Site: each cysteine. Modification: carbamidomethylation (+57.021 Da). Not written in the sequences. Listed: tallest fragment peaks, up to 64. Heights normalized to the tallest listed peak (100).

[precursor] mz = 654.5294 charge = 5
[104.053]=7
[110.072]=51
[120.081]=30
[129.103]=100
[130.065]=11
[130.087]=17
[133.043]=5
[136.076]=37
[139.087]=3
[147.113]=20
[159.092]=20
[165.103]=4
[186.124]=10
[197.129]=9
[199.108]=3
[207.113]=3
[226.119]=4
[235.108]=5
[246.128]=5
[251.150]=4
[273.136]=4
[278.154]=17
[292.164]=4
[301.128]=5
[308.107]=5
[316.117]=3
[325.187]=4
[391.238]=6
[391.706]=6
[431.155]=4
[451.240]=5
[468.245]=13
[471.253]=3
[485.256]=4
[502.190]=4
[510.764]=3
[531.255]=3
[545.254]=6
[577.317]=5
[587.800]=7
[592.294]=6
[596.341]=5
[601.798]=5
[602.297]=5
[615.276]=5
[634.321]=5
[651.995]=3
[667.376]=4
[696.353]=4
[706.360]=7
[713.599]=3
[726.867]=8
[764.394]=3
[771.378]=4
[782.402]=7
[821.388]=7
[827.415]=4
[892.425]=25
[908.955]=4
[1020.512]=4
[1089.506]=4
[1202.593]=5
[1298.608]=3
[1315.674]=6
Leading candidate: [Gln->pyro-Glu]-QLKDKADFCIIHYAGKVDYKADEWLMK
Assignment confidence: 0.99
Competing matches: none found
Mass error: +0.3 ppm
Matched intensity: 88%
Order taken from the database: Q1-D4, F8-C9, A14-V17
Interpreted peaks: 147.113 is y1+ | 278.154 is y2+ | 391.238 is y3+ | 577.317 is y4+ | 706.360 is y5+ | 821.388 is y6+ | 892.425 is y7+ | 1020.512 is y8+ | 510.764 is y8++ | 592.294 is y9++ | 1298.608 is y10+ | 827.415 is y14++ | 908.955 is y15++ | 651.995 is y16+++ | 468.245 is b4+ | 596.341 is b5+ | 667.376 is b6+ | 782.402 is b7+ | 391.706 is b7++ | 1089.506 is b9+ | 545.254 is b9++ | 1202.593 is b10+ | 601.798 is b10++ | 1315.674 is b11+ | 726.867 is b12++ | 129.103 is y1-H2O+ | 130.087 is y1-NH3+ | 207.113 is b2-H2O+ | 325.187 is b6-H2O++ | 764.394 is b7-H2O+ | 197.129 is a2+ | 186.124 is int GK | 235.108 is int YA | 251.150 is int IH | 273.136 is int HY-CO | 292.164 is int YK | 301.128 is int HY | 308.107 is int FC | 316.117 is int ADE | 431.155 is int DEW | 502.190 is int ADEW | 104.053 is imm. M | 110.072 is imm. H | 120.081 is imm. F | 133.043 is imm. C(cam) | 136.076 is imm. Y | 159.092 is imm. W | 602.297 is b10++ M+1

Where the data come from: The sample derives from Homo sapiens. Sample conditions: material: peripheral blood mononuclear cells; treatment: inflammatory stimulation; extract: cytoplasmic protein fraction; method: Q Exactive, shotgun LC-MS/MS. Proteolytic enzyme: trypsin. Fragmentation used: HCD.